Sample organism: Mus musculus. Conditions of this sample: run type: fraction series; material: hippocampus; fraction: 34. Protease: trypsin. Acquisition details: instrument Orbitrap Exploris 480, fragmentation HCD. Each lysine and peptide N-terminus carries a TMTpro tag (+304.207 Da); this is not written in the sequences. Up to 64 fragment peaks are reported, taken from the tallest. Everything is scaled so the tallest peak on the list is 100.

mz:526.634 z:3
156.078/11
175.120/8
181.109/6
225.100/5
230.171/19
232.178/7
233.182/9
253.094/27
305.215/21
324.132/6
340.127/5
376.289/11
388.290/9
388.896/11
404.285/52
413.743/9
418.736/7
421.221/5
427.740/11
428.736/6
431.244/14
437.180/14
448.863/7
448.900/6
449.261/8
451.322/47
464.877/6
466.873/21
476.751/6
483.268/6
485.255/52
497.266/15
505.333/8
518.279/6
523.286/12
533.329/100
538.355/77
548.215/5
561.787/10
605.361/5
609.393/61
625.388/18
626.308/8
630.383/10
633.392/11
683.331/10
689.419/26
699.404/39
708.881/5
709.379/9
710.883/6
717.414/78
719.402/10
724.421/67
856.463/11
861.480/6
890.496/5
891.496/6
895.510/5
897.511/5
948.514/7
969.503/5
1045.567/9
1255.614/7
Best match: VEPSHDASK - high, 99%
Molecular formula: C56[13C]14H114N14[15N]4O22
Calculated mass: 1576.8706 Da
Share of listed intensity explained: 71%
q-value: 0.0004
Protein match: Filamin-A (Flna, Q8BTM8)
Location: 866-874
Neutral mass: 1576.880 Da
Peak assignments:
156.078/11 = ?
175.120/8 = ?
181.109/6 = ?
225.100/5 = SH internal
230.171/19 = ?
232.178/7 = ?
233.182/9 = ?
253.094/27 = HD internal
305.215/21 = cleaved tag
324.132/6 = HDA internal
340.127/5 = SHD internal
376.289/11 = a1
388.290/9 = ?
388.896/11 = ?
404.285/52 = b1
413.743/9 = ?
418.736/7 = b5-H2O 2+
421.221/5 = ?
427.740/11 = b5 2+
428.736/6 = ?
431.244/14 = y5 2+
437.180/14 = PSHD internal
448.863/7 = ?
448.900/6 = ?
449.261/8 = ?
451.322/47 = y1
464.877/6 = ?
466.873/21 = ?
476.751/6 = ?
483.268/6 = ?
485.255/52 = b6 2+
497.266/15 = ?
505.333/8 = a2
518.279/6 = ?
523.286/12 = y7 2+
533.329/100 = b2
538.355/77 = y2
548.215/5 = ?
561.787/10 = ?
605.361/5 = ?
609.393/61 = y3
625.388/18 = ?
626.308/8 = ?
630.383/10 = b3
633.392/11 = ?
683.331/10 = ?
689.419/26 = a4
699.404/39 = b4-H2O
708.881/5 = ?
709.379/9 = ?
710.883/6 = ?
717.414/78 = b4
719.402/10 = ?
724.421/67 = y4
856.463/11 = ?
861.480/6 = y5
890.496/5 = ?
891.496/6 = ?
895.510/5 = ?
897.511/5 = ?
948.514/7 = y6
969.503/5 = b6
1045.567/9 = y7
1255.614/7 = ?